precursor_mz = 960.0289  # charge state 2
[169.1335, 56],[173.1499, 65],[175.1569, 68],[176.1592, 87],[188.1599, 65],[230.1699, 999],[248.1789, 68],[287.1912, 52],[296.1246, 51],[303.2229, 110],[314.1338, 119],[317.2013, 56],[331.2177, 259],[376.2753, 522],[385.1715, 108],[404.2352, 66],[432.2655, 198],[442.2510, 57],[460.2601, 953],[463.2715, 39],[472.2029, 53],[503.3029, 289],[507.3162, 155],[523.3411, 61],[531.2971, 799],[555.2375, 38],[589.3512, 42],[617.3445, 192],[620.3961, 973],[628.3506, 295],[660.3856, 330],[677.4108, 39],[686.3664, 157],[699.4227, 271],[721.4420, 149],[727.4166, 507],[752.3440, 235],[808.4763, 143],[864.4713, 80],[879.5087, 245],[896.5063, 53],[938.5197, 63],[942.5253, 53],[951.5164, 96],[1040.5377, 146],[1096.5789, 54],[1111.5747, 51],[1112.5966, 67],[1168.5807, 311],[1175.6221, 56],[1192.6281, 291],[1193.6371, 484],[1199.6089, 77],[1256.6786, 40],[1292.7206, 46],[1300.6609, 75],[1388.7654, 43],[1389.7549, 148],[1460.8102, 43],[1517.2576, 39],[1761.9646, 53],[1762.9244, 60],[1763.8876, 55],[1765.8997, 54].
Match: (+229.16)-TEAPVPTDASTPFK(+229.16) - confident, 99%
Mods: a TMT 6/10/11-plex tag on the N-terminus and a TMT 6/10/11-plex tag on K14 | Theoretical neutral mass: 1918.0453 Da | Precursor error: -1.1 ppm | Bonds covered: 11 of 13 | Species: Mus musculus
Matched peaks:
m/z 230.1699: cleaved tag
m/z 620.3961: y3+
m/z 460.2601: b2+
m/z 531.2971: b3+
m/z 376.2753: y1+
m/z 727.4166: b5+
m/z 628.3506: b4+
m/z 1192.6281: y9+
m/z 503.3029: a3+
m/z 699.4227: a5+
m/z 331.2177: b1+
m/z 879.5087: y6+
m/z 432.2655: a2+
m/z 686.3664: y11-NH3++
m/z 721.4420: y4+
m/z 1040.5377: b8+
m/z 808.4763: y5+
m/z 314.1338: PTD internal
m/z 303.2229: a1+
m/z 385.1715: PTDA internal
m/z 951.5164: prec-NH3++
m/z 523.3411: y2+
m/z 442.2510: b2-H2O+
m/z 1175.6221: y9-NH3+
m/z 472.2029: PTDAS internal
m/z 1111.5747: b9+
m/z 296.1246: PTD-H2O internal
m/z 1388.7654: y11+

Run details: The study's record names Homo sapiens and Mus musculus. Recorded for this sample: method: TMT isobaric labelling, high pH reversed-phase fractionation, nanoLC-MS/MS DDA; fraction: fraction 10. Digested with trypsin. The method of fragmentation was HCD.